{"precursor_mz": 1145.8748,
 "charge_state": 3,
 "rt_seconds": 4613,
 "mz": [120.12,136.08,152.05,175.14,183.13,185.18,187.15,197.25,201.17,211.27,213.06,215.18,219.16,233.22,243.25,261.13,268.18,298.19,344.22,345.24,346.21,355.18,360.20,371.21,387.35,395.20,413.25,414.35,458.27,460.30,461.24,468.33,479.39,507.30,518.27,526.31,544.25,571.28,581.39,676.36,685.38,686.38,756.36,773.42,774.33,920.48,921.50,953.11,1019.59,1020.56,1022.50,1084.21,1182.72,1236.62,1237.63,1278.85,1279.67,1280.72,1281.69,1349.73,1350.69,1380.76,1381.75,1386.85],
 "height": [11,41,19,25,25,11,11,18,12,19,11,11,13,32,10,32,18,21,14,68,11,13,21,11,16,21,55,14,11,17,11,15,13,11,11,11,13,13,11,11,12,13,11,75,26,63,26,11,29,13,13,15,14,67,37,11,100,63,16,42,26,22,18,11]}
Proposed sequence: LTAAC(+57.02)FDRWDLPLSDMYTPYVFPSEN(+0.98)GLR
Confidence: 0.98
Chemical formula: C156H227N37O47S2; Precursor error: +2.2 ppm; Share of listed intensity explained: 63%; Bonds covered: 15 of 28; Measured neutral mass: 3434.603 Da
Annotation:
  175.14 y1
  345.24 y3
  460.30 y4
  676.36 y6
  773.42 y7
  387.35 y7^2
  920.48 y8
  1019.59 y9
  1182.72 y10
  1279.67 y11
  1380.76 y12
  1386.85 y23^2
  215.18 b2
  468.33 b8^2
  1236.62 b10
  1349.73 b11
  571.28 y5-18
  756.36 y7-17
  197.25 b2-18
  268.18 b3-18
  187.15 a2
  120.12 imm. F
  136.08 imm. Y
  774.33 y7 isotope
  921.50 y8 isotope
  1020.56 y9 isotope
  1237.63 b10 isotope
  1280.72 y11 isotope
  1350.69 b11 isotope
  1381.75 y12 isotope

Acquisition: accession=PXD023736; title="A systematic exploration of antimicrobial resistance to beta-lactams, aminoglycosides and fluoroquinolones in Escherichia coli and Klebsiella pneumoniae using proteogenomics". The sample analysed here came from Escherichia coli. Clinical Escherichia coli and Klebsiella pneumoniae isolates were profiled by whole genome sequencing, broth microdilution susceptibility testing and shotgun proteomics to see which antimicrobial resistance proteins can be detected by LC-MS/MS and explain resistance to beta-lactams, aminoglycosides and fluoroquinolones. Protein abundances, including porins, were compared between resistant and susceptible isolates. Sample details: material: cell pellet; medium: Mueller-Hinton II broth; time: overnight culture. Cleavage enzyme: trypsin. For these measurements the instrument was Orbitrap Fusion Lumos and fragmentation was done by HCD. Fragments were measured at unit resolution, so match them within 0.5 m/z.